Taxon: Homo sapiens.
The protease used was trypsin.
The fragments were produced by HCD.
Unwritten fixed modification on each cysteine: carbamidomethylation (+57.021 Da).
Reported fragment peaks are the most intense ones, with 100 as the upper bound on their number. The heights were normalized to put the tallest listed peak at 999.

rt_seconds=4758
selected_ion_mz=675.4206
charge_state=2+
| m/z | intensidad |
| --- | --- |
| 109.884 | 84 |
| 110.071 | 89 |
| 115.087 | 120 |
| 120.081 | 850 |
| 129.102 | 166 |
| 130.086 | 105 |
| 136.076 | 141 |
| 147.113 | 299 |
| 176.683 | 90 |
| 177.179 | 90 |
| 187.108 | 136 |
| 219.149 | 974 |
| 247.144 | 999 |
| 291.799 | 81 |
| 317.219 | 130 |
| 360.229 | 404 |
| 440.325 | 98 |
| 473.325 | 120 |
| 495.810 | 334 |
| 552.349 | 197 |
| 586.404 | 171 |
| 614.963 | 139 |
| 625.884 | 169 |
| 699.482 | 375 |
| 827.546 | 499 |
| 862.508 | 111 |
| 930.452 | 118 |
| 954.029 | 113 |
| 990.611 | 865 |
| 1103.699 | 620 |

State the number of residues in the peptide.
A total of 11 residues.

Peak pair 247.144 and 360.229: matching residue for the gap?
The gap amounts to 113.085; the matching residue is leucine or isoleucine (L/I) at residue mass 113.084.

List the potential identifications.
1. VFLYQILRGLK - almost certain, 99%

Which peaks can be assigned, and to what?
120.08 -> immonium F, 129.10 -> y1-H2O, 130.09 -> y1-NH3, 136.08 -> immonium Y, 147.11 -> y1, 219.15 -> a2, 247.14 -> b2, 317.22 -> y3, 360.23 -> b3, 473.33 -> y4, 495.81 -> y8^2, 552.35 -> y9^2, 586.40 -> y5, 625.88 -> y10^2, 699.48 -> y6, 827.55 -> y7, 990.61 -> y8, 1103.70 -> y9

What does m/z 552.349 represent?
For m/z 552.349, the assignment is y9^2: the last 9 residues (LYQILRGLK), charge 2+.

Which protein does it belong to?
Serine/threonine-protein kinase NLK (NLK, Q9UBE8), residues 243 to 253.